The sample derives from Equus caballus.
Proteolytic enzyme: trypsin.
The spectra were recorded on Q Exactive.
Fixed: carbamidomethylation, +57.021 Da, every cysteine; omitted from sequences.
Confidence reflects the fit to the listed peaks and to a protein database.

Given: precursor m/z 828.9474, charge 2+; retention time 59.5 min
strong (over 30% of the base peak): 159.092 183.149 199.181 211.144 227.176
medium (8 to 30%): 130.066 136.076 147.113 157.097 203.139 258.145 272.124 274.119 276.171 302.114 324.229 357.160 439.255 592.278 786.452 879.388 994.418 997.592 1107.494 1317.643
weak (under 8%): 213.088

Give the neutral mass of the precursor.
1655.880 Da, the result of (m/z minus 1.00728) times 2.

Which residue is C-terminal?
Lysine (K)

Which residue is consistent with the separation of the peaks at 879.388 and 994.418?
The step is 115.030; aspartate (D) has residue mass 115.027 and matches it.

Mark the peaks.
y1 at 147.113, y5 at 592.278, y8 at 879.388, y9 at 994.418, y10 at 1107.494, y12 at 1317.643, b2 at 227.176, y2-H2O at 258.145, a2 at 199.181, internal-GV at 157.097, internal-IP-CO at 183.149, internal-IP at 211.144, internal-LIP at 324.229, internal-PLLD at 439.255

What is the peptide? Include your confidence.
LLIPLLDGTECGVEK [99%]

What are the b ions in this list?
b2.

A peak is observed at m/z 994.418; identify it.
m/z 994.418 is y9: the last 9 residues (DGTECGVEK), charge 1+.

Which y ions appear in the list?
y1, y5, y8, y9, y10 and y12.

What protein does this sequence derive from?
ADAM metallopeptidase with thrombospondin type 1 motif 13 (ADAMTS13, A0A9L0SAN3), residues 486 to 500.